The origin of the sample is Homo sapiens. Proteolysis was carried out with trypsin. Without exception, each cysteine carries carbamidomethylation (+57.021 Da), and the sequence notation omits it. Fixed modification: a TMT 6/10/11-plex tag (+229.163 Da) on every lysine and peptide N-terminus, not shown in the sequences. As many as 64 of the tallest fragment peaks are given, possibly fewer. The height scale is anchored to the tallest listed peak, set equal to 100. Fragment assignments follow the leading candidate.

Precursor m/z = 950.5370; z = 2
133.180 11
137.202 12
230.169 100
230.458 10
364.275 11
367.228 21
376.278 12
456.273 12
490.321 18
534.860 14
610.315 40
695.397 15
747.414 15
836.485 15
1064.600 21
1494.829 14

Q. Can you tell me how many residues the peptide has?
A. A total of 13 residues.

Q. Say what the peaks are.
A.
376.28	y1 +K
490.32	y2 +N
747.41	y5 +AAD
1064.60	y8 +GFI
367.23	b1 +H
610.32	b3 +EN
836.49	b5 +IL
230.17	whole tag

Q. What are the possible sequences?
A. HENILGFIAADNK
Assignment confidence: 99%